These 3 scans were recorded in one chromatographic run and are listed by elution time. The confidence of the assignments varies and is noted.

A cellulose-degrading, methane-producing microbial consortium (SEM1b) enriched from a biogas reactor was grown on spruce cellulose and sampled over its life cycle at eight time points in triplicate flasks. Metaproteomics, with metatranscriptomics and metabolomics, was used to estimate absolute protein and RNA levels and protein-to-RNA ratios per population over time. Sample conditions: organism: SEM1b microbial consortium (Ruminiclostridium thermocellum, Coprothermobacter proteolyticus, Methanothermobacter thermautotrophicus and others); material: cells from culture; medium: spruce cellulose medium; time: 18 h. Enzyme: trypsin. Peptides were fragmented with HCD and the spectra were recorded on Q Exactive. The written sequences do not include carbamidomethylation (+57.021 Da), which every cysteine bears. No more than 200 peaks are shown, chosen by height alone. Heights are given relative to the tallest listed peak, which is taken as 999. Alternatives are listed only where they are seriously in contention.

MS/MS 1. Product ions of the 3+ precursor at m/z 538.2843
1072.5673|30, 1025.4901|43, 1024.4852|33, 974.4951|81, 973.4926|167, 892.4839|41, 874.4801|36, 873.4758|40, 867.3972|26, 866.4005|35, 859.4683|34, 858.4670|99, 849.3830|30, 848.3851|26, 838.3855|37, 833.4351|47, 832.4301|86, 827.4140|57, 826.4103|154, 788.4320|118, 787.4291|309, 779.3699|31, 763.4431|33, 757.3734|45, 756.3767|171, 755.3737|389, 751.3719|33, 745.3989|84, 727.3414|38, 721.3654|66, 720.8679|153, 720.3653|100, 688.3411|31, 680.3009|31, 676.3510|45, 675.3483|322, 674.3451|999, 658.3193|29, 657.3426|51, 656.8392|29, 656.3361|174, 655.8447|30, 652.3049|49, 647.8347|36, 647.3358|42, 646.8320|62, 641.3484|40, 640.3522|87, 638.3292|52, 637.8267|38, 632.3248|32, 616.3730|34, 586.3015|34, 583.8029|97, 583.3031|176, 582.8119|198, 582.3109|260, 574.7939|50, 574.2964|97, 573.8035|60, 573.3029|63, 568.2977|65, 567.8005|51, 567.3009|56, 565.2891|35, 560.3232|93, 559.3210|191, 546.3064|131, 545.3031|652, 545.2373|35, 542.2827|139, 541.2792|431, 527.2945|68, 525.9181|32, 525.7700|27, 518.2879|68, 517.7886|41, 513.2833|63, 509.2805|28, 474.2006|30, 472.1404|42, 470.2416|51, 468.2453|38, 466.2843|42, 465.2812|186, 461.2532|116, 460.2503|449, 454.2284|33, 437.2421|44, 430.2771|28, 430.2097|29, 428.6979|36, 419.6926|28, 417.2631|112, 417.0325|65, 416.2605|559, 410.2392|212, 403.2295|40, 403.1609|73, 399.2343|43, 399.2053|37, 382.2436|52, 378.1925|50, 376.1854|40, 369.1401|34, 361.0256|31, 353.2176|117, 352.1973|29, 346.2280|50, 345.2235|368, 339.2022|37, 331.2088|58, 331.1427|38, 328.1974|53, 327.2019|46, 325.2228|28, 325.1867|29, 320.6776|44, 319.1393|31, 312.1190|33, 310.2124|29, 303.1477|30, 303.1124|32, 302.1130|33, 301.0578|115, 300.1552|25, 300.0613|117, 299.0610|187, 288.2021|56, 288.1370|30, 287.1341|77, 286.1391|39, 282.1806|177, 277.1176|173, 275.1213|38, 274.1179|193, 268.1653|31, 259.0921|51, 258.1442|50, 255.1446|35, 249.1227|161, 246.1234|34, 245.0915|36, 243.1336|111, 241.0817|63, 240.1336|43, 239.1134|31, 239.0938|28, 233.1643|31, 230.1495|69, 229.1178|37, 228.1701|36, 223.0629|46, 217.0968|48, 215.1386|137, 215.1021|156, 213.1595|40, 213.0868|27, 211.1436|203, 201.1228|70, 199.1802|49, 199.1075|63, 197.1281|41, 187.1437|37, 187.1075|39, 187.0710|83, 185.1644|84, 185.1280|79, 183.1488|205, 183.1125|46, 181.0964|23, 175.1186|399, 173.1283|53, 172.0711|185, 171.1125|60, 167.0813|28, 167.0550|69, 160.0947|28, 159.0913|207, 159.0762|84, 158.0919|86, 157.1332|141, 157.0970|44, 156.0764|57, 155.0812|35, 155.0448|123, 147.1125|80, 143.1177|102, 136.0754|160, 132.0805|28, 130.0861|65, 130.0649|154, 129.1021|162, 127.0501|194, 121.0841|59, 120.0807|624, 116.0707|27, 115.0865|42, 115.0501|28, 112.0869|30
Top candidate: PLAAGMVDALEEAGIR
Probability correct: 99%
Modified residues: none
Mass error: +1.3 ppm
Neutral mass: 1611.831 Da
Annotation:
y1	175.1186
y2	288.2021
y3	345.2235
y4	416.2605
y5	545.3031
y6	674.3451
y7	787.4291
y8	858.4670
y9	973.4926
y10	1072.5673
b2	211.1436
b3	282.1806
b4	353.2176
b5	410.2392
b6	541.2792
b7	640.3522
b8	755.3737
b9	826.4103
y1-NH3	158.0919
y3-NH3	328.1974
y4-NH3	399.2343
y5-H2O	527.2945
y6-H2O	656.3361
a2	183.1488
a4	325.2228
a5	382.2436
a6	513.2833
internal GI-CO	143.1177
internal LA-CO	157.1332
internal DA-CO	159.0762
internal GI	171.1125
internal LA	185.1280
internal DA	187.0710
internal VD-CO	187.1075
internal VD	215.1021
internal LE-CO	215.1386
internal EE-H2O	241.0817
internal LE	243.1336
internal EE	259.0921
internal VDA	286.1391
internal GMV	288.1370
internal DAL	300.1552
internal AAGM	331.1427
internal GMVD	403.1609
immonium R-NH3	112.0869
y3 M+1	346.2280
y4 M+1	417.2631
b6 M+1	542.2827
y5 M+1	546.3064
y6-H2O M+1	657.3426
y6 M+1	675.3483
y6 M+2	676.3510
b8 M+1	756.3767
b8 M+2	757.3734
y7 M+1	788.4320
b9 M+1	827.4140
y8 M+1	859.4683
y9 M+1	974.4951

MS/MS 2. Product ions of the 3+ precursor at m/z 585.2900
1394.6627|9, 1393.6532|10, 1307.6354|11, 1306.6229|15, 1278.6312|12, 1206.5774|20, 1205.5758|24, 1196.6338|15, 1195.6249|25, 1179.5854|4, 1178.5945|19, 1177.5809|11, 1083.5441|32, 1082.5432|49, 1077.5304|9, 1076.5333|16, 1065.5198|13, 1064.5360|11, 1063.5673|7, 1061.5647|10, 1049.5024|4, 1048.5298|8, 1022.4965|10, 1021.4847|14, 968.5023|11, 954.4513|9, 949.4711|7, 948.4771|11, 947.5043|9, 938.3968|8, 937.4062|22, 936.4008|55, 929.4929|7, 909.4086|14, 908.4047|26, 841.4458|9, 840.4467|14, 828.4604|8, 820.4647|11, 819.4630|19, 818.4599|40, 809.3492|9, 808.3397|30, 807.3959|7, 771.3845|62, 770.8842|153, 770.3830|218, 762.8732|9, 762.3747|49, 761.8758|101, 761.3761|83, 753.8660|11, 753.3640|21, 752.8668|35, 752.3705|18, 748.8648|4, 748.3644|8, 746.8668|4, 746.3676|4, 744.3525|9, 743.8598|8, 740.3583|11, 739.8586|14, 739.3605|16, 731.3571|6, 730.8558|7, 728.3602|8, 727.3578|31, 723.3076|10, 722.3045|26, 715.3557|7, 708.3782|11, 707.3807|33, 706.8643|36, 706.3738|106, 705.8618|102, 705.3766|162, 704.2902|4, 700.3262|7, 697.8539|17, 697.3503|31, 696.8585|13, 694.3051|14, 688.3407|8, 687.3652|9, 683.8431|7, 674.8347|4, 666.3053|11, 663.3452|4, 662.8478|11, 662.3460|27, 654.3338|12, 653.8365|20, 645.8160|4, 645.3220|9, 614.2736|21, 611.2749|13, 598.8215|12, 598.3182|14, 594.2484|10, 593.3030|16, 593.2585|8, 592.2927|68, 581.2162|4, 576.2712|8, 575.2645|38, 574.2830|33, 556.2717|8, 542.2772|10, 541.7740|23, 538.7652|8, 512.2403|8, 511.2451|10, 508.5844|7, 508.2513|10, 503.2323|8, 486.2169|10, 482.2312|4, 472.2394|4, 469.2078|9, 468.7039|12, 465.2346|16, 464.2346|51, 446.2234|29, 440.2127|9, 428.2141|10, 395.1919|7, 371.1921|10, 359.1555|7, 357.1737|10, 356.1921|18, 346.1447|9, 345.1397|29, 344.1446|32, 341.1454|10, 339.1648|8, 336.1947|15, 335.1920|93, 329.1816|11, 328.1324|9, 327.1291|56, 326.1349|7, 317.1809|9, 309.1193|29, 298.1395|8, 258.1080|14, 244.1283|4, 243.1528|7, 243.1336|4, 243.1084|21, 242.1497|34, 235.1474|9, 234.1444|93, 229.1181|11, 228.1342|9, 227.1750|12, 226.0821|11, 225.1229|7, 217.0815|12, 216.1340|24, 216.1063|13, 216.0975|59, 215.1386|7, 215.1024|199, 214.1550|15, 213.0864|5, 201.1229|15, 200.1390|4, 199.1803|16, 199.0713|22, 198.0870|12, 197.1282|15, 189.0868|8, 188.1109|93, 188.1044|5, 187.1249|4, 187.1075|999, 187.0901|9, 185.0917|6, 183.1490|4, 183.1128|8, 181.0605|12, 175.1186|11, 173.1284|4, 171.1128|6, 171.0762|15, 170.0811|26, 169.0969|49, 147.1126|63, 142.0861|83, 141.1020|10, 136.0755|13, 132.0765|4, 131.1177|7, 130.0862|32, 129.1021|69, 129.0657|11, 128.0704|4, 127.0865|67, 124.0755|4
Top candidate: DVESQINQILQETSK, carrying a sodium ion in place of a proton (+21.982 Da) at an undetermined site
Probability correct: 90%
Neutral mass: 1752.848 Da
Annotation:
y1	147.1126
y2	234.1444
y3	335.1920
y4	486.2169
y5	614.2736
y6	727.3578
y7	840.4467
y8	968.5023
y9	1082.5432
y9(2+)	541.7740
y10	1195.6249
y10(2+)	598.3182
y11(2+)	662.3460
y12(2+)	705.8618
y13(2+)	770.3830
b2	215.1024
b3	344.1446
y1-H2O	129.1021
y1-NH3	130.0862
y2-H2O	216.1340
y3-H2O	317.1809
y9-H2O	1064.5360
y9-NH3	1065.5198
y10-NH3	1178.5945
y11-NH3(2+)	653.8365
y12-H2O(2+)	696.8585
y12-NH3(2+)	697.3503
y13-H2O(2+)	761.3761
y13-NH3(2+)	761.8758
b3-H2O	326.1349
a2	187.1075
internal TS-H2O	171.0762
internal SQ-CO	188.1044
internal TS	189.0868
internal SQ-H2O	198.0870
internal ES-H2O	199.0713
internal IL-CO	199.1803
internal IN-CO	200.1390
internal VE-CO	201.1229
internal QI-CO	214.1550
internal SQ	216.0975
internal ES	217.0815
internal IL	227.1750
internal IN	228.1342
internal VE	229.1181
internal QI	242.1497
internal NQ	243.1084
internal ESQ-H2O	327.1291
internal SQI	329.1816
internal ESQ	345.1397
internal QIN	356.1921
a2 M+1	188.1109
b2 M+1	216.1063
y2 M+1	235.1474
internal QI M+1	243.1528
internal ESQ-H2O M+1	328.1324
y3 M+1	336.1947
internal ESQ M+1	346.1447
y9(2+) M+1	542.2772
y10(2+) M+1	598.8215
y11-NH3(2+) M+1	654.3338
y11(2+) M+1	662.8478
y11(2+) M+2	663.3452
y12-NH3(2+) M+1	697.8539
y6 M+1	728.3602
y13-NH3(2+) M+1	762.3747
y13-NH3(2+) M+2	762.8732
y13(2+) M+1	770.8842
y13(2+) M+2	771.3845
y7 M+1	841.4458
y9 M+1	1083.5441
y10 M+1	1196.6338

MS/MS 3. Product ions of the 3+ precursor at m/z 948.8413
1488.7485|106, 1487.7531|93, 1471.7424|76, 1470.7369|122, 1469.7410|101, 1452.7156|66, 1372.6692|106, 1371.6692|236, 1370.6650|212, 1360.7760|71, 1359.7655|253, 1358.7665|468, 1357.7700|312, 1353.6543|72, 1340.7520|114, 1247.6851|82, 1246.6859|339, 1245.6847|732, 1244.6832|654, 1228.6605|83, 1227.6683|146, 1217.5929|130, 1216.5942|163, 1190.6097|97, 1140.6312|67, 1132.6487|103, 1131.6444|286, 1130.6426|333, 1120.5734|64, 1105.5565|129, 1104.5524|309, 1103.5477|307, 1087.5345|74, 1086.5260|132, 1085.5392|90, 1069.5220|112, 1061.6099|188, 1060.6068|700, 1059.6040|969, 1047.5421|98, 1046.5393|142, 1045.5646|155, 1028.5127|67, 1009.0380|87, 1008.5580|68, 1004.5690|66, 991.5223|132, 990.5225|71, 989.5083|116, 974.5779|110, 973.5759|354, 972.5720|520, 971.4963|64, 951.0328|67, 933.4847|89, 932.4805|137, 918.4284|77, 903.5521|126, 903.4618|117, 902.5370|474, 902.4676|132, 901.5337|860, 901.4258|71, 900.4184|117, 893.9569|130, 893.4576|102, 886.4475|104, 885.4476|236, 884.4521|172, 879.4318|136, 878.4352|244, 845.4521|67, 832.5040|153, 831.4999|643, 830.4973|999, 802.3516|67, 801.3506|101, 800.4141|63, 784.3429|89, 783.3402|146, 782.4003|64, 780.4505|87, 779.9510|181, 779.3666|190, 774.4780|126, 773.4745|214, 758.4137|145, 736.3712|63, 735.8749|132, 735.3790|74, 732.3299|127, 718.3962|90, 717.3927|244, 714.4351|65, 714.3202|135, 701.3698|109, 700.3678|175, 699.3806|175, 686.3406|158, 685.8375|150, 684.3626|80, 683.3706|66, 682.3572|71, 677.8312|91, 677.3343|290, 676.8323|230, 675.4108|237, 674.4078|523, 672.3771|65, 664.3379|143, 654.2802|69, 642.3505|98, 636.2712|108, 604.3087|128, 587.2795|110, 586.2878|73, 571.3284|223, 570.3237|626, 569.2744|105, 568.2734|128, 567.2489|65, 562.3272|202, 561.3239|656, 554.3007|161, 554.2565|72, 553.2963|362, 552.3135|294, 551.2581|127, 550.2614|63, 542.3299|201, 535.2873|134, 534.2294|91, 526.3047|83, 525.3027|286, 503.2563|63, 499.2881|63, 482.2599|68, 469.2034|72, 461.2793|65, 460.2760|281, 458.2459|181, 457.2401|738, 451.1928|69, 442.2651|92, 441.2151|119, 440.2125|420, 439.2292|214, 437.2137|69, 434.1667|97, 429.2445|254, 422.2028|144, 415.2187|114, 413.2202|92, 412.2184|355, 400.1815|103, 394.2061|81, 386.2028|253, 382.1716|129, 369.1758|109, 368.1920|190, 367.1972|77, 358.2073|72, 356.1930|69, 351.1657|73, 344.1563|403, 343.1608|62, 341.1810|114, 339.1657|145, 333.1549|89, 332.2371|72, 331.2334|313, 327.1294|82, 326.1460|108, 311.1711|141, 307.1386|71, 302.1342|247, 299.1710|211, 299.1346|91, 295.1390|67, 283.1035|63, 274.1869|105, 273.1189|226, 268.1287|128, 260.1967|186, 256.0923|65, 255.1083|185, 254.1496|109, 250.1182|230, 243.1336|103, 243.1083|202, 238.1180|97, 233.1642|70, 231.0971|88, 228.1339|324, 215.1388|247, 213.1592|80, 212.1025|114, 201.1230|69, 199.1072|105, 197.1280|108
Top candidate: LVGN[Deamidated]AIFGQSGGPTSVINASAAGVITEALK isolated at M+1
Probability correct: 70%
Other possibilities: LVGNAIFGQ[Deamidated]SGGPTSVINASAAGVITEALK isolated at M+1, 15%
Neutral mass: 2843.502 Da (M+1 peak)
Annotation (top candidate):
y2	260.1967
y3	331.2334
y4	460.2760
y5	561.3239
y6	674.4078
y7	773.4745
y8	830.4973
y9	901.5337
y10	972.5720
y11	1059.6040
y12	1130.6426
y13	1244.6832
y14	1357.7700
b2	213.1592
y4-H2O	442.2651
y14-NH3	1340.7520
b4-H2O	367.1972
b9-NH3	884.4521
b11-NH3	1028.5127
b15-NH3	1370.6650
internal GGP	212.1025
internal AGV	228.1339
internal GQS-H2O	255.1083
internal GQS	273.1189
internal SGGP	299.1346
internal INA	299.1710
internal TEA	302.1342
internal FGQ	333.1549
internal VGN[Deamidated]A	343.1608
internal NASA	344.1563
internal INAS	386.2028
internal ITEA	415.2187
y3 M+1	332.2371
y4 M+1	461.2793
y5 M+1	562.3272
y6 M+1	675.4108
y7 M+1	774.4780
y8 M+1	831.4999
y8 M+2	832.5040
b9-NH3 M+1	885.4476
b9-NH3 M+2	886.4475
y9 M+1	902.5370
y10 M+1	973.5759
y10 M+2	974.5779
y11 M+1	1060.6068
y11 M+2	1061.6099
y12 M+1	1131.6444
y12 M+2	1132.6487
y13 M+1	1245.6847
y13 M+2	1246.6859
y13 M+3	1247.6851
y14 M+1	1358.7665
y14 M+2	1359.7655
y14 M+3	1360.7760
b15-NH3 M+1	1371.6692
b15-NH3 M+2	1372.6692